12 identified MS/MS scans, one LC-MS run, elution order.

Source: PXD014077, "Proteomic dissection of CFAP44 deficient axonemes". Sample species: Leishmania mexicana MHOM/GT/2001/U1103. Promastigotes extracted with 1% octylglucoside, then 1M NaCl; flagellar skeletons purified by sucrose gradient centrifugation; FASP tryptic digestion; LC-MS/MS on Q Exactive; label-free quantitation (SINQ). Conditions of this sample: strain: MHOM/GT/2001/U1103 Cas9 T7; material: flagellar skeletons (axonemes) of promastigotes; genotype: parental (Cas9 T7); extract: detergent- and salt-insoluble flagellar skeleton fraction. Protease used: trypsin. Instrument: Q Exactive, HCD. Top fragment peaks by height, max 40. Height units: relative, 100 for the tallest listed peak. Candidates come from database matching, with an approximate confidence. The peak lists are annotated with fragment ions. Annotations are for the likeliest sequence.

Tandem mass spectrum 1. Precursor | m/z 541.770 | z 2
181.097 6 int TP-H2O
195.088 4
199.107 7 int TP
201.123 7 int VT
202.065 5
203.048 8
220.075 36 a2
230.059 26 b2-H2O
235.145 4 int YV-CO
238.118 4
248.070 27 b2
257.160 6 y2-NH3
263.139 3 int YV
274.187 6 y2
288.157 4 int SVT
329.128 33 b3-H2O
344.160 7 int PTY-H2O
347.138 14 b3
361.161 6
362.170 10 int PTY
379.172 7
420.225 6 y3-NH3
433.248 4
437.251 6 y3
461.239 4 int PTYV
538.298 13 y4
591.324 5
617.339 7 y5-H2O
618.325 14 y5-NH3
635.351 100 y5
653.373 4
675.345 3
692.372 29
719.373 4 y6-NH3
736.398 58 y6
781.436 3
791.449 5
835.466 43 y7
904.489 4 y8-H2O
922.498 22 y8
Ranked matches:
1. C[Carbamidomethyl]SVTPTYVR [confident]
Calculated monoisotopic mass: 1081.5226 Da
Intensity explained: 85%
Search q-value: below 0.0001

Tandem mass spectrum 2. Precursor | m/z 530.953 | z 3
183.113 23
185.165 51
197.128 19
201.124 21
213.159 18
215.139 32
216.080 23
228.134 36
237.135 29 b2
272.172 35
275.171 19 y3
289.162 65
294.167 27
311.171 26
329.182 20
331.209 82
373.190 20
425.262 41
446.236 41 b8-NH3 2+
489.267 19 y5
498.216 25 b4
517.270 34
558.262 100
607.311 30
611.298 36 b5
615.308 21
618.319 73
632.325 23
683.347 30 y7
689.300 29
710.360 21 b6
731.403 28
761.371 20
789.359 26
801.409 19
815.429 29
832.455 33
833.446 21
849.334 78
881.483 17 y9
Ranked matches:
1. VHM[Oxidation]NLVVVGHVDAGK [confident]
Calculated monoisotopic mass: 1589.8348 Da
Intensity explained: 18%
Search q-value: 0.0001

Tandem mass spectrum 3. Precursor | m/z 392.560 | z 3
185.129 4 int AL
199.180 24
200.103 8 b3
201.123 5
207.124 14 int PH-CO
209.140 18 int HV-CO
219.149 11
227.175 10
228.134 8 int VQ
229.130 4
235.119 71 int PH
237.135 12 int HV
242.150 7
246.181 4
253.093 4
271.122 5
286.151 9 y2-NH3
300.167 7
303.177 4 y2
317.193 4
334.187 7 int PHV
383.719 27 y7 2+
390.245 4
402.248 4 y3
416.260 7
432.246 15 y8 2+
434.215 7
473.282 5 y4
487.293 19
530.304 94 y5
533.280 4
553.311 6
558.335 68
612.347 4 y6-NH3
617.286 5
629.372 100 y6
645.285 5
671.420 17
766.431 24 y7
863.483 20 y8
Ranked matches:
1. GAALPHVGAVQR [confident]
Calculated monoisotopic mass: 1174.6571 Da
Intensity explained: 67%
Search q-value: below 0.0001
Probably co-isolated: ILAAVAAR [z=2] - b2 (227.175), y3 (317.193), y4 (416.260), y6 (558.335), y7 (671.420)

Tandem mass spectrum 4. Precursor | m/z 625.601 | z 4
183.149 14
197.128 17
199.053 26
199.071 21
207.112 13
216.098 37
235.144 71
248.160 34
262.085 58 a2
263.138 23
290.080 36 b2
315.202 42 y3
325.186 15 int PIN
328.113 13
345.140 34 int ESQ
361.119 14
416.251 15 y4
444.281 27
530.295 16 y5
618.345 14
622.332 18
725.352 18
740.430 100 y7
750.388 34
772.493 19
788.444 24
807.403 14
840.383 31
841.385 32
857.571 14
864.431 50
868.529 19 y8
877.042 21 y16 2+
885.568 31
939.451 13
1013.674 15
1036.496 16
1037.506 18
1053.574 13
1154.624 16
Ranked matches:
1. C[Carbamidomethyl]ESQELPPRKPPVIKPINTPAK [probable]
Calculated monoisotopic mass: 2498.3679 Da
Intensity explained: 34%
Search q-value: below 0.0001

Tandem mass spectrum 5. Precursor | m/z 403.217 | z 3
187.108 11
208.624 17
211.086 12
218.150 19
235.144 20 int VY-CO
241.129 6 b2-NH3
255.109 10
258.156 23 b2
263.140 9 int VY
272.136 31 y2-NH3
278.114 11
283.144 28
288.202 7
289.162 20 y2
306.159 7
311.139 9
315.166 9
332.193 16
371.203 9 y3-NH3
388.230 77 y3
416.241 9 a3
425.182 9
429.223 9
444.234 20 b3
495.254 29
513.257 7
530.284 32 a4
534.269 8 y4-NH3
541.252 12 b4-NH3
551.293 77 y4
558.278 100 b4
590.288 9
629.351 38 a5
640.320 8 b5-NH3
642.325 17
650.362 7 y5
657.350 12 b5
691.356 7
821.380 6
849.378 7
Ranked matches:
1. RTWNVYVNR [confident]
Calculated monoisotopic mass: 1206.6258 Da
Intensity explained: 67%
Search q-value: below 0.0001

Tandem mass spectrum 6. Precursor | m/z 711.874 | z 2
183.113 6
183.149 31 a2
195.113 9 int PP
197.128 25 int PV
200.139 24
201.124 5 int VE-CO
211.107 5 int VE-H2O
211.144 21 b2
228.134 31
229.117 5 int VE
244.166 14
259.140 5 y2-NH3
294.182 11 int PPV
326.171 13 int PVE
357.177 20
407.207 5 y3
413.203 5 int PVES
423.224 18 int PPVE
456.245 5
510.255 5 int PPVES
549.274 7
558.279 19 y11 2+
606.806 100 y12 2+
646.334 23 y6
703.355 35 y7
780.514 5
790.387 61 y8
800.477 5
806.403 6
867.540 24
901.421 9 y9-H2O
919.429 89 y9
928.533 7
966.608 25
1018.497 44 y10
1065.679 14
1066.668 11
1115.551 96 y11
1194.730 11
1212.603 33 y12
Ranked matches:
1. PLPPVESGPAAMTR [confident]
Calculated monoisotopic mass: 1421.7337 Da
Intensity explained: 76%
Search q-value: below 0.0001
Probably co-isolated: NLEVVSVARPLPK [z=2] - b2 (228.134), y2 (244.166), b3 (357.177), b4 (456.245), y8 (867.540), y9 (966.608), y10 (1065.679)

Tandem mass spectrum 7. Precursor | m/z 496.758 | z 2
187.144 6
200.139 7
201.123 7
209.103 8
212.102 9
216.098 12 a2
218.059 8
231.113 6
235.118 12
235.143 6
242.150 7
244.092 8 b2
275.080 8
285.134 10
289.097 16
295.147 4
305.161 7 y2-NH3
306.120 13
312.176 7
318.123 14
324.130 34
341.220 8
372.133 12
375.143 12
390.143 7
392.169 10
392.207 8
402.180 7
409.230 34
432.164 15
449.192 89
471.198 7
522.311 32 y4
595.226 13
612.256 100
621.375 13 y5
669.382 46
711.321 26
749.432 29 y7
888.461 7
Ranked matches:
1. NEGAVSLFR [probable]
Calculated monoisotopic mass: 991.5087 Da
Intensity explained: 15%
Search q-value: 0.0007

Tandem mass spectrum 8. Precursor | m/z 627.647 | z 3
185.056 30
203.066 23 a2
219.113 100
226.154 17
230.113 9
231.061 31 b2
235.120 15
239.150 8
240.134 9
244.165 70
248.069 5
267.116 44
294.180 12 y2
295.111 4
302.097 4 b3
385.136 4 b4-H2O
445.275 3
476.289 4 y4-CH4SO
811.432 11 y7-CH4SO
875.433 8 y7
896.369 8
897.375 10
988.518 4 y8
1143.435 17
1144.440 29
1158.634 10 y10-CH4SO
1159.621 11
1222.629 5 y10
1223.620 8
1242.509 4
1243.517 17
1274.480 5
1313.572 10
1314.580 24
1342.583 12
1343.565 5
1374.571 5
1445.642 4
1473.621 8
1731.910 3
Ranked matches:
1. DDATQKPHLTSFM[Oxidation]VFK [probable]
Calculated monoisotopic mass: 1879.9138 Da
Intensity explained: 19%
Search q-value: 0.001

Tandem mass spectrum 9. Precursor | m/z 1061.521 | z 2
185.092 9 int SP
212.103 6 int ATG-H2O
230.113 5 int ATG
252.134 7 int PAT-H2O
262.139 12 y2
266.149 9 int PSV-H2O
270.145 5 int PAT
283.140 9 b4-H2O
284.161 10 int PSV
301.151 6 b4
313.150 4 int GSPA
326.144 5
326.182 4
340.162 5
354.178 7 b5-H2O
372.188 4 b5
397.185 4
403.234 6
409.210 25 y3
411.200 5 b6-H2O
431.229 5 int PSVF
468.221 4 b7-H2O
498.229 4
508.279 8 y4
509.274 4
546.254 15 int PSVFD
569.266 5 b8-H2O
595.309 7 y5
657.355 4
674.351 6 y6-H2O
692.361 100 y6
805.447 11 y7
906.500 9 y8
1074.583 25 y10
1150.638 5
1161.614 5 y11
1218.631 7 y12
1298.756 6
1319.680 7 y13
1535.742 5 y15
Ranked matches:
1. AATGAGGTSETGSPATLPSVFDK [confident]
Calculated monoisotopic mass: 2121.0226 Da
Intensity explained: 88%
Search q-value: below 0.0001

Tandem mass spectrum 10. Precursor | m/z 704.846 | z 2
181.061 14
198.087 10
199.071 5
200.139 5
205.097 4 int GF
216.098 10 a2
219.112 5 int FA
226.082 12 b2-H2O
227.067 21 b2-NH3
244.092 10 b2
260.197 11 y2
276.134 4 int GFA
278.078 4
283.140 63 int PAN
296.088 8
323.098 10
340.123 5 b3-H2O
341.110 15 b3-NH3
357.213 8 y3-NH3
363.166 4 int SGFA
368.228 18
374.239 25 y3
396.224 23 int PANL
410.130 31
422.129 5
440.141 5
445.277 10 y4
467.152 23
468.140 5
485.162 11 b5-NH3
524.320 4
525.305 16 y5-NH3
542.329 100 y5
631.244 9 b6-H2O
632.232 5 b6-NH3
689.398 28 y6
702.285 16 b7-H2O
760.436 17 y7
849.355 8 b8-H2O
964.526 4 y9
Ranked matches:
1. QDNSGFAFPANLK [confident]
Calculated monoisotopic mass: 1407.6783 Da
Intensity explained: 75%
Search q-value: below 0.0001

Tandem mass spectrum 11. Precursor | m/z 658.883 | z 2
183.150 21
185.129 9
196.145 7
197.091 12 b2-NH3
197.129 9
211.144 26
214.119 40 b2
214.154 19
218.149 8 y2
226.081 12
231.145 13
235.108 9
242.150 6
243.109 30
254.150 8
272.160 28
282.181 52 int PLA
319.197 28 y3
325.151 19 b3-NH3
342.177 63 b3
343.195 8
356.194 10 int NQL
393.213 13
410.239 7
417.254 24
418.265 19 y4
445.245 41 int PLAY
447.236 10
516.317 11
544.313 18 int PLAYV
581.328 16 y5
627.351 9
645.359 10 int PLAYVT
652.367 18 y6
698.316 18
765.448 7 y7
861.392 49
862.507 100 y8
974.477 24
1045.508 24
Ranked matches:
1. VNQLPLAYVTAK [confident]
Calculated monoisotopic mass: 1315.7500 Da
Intensity explained: 54%
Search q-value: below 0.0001
Probably co-isolated: SALALYYQTMR [z=2] - b3 (272.160), b4 (343.195), y6 (861.392), y7 (974.477), y8 (1045.508)

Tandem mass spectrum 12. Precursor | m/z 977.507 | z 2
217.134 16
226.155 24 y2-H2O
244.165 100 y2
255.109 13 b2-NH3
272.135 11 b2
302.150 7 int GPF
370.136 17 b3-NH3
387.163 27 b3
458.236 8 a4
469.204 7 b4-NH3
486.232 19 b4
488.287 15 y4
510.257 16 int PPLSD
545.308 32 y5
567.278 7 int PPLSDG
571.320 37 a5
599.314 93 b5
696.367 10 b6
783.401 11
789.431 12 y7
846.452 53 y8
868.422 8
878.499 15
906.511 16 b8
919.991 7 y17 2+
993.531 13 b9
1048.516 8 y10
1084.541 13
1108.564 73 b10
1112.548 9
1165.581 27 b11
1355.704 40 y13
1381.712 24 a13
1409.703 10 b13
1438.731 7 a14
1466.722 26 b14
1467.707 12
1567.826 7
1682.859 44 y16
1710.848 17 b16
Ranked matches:
1. DRDVLPPLSDGPFGPFPK [confident]
Calculated monoisotopic mass: 1952.9996 Da
Intensity explained: 90%
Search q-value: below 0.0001